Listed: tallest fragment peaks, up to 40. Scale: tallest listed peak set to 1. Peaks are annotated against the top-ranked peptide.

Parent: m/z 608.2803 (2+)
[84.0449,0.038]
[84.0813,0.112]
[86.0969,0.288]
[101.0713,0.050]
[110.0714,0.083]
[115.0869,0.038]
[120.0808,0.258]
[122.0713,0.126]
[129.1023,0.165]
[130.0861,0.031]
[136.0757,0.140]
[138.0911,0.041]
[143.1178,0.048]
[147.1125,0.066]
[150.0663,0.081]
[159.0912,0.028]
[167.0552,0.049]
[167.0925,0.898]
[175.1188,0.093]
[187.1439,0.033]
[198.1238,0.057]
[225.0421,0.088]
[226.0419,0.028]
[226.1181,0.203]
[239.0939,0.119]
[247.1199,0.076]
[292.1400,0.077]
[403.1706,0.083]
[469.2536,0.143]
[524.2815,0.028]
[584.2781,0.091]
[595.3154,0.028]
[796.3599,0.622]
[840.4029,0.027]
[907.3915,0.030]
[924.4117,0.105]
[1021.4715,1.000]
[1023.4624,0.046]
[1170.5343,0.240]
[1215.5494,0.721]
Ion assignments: y1 at 175.1188, y3 at 469.2536, y4 at 584.2781, y6 at 796.3599, y7 at 924.4117, y8 at 1021.4715, b2 at 292.1400, y7-NH3 at 907.3915, b3-NH3 at 403.1706, a1 at 167.0925, prec at 1215.5494, internal PQ-CO at 198.1238, internal PQ at 226.1181, Q-NH3 immonium at 84.0449, Q immonium at 101.0713, H immonium at 110.0714, F immonium at 120.0808
Match: [Carbamidomethyl]-HPQPDDFFR - 0.55; alternatively H[Carbamidomethyl]PQPDDFFR - 0.35
Positional isomers that this scan does not fully resolve.
Measured neutral mass: 1214.546 Da

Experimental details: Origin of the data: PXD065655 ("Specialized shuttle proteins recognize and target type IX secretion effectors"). Derived from Flavobacterium johnsoniae. Recorded for this sample: strain: CJ1827 (streptomycin-resistant derivative of ATCC 17061); material: cell lysate; medium: Casitone Yeast Extract (CYE); extract: anti-GFP co-immunoprecipitation after DSSO cross-linking. Peptides were produced with trypsin as the protease. These spectra were measured on Q Exactive Plus. The peak lists were processed by MaxQuant, which moves fragments of known charge to their 1+ m/z.